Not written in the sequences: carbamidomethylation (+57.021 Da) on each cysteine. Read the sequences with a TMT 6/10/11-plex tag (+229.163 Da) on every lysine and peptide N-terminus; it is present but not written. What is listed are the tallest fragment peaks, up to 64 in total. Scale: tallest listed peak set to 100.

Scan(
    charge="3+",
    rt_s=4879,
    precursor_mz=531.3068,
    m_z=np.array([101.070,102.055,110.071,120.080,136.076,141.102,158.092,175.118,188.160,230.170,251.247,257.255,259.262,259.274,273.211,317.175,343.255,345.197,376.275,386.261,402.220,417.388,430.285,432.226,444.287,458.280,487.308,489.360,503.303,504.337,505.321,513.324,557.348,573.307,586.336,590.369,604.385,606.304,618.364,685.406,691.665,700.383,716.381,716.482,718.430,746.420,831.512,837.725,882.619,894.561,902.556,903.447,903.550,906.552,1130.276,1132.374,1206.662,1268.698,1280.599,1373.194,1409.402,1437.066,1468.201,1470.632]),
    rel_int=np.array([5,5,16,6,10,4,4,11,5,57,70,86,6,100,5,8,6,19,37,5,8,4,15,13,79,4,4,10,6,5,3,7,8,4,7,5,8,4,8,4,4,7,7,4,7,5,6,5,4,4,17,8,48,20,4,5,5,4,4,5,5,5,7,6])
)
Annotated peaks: 101.070 [imm Q], 230.170 [intact tag], 343.255 [b1], 376.275 [y1], 430.285 [b2], 489.360 [y2], 513.324 [b3-H2O], 573.307 [y8-NH3^2+], 590.369 [a4], 604.385 [y3], 618.364 [b4], 718.430 [y4], 746.420 [b5]
Putative peptide: ISTSQQNDLK (good)
Calculated monoisotopic mass: 1590.8983 Da | Precursor mass error: +0.2 ppm | Species: Mytilus galloprovincialis | Neutral mass: 1590.899 Da

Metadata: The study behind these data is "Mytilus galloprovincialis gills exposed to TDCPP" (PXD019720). The biological material was derived from Mytilus galloprovincialis. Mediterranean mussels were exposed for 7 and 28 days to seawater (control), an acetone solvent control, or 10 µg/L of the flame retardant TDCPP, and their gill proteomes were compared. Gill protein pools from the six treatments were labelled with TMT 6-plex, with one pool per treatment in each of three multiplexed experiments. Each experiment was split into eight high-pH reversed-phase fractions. Sample conditions: run type: fraction series; material: gills; mixed conditions: control, solvent control (acetone) and TDCPP 10 µg/L at 7 and 28 days; extract: high pH reversed-phase peptide fraction; fraction: fraction 4. Proteolysis: trypsin. Note that the instrument was LTQ Orbitrap Elite.